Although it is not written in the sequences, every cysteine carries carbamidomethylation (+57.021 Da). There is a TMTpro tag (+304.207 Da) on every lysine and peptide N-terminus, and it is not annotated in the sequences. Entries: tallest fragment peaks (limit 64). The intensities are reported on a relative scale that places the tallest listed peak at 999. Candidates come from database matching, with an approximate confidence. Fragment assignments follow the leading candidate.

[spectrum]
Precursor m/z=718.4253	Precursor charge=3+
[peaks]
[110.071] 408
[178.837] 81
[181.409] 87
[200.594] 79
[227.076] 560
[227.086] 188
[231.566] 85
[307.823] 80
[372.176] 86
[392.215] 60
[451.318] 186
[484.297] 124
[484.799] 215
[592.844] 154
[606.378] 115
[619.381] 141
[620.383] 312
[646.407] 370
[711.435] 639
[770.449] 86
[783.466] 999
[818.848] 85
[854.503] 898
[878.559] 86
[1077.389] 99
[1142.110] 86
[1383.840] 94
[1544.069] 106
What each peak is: y1 +K (451.32), y3 +PY (711.44), b3 +VIE (646.41), b4 +H (783.47), b5 +A (854.50), b6++ +L (484.30), b12++ (770.45), immonium H (110.07)
Matches:
- VIEHALFSAGIPYK, probability 99%
Mods: only the fixed ones | Chemical formula: C90[13C]14H163N19[15N]4O25 | Theoretical neutral mass: 2152.2542 Da | Precursor mass error: -0.0 ppm | Explained intensity: 57% | Bond coverage: 7 of 13 | Observed mass: 2152.254 Da | Order not fixed by the main ion series: V1-E3, F7-I11

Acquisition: The protease used was trypsin. Measured on Orbitrap Exploris 480. Where isotope peaks gave a fragment's charge, it was converted to its singly charged m/z.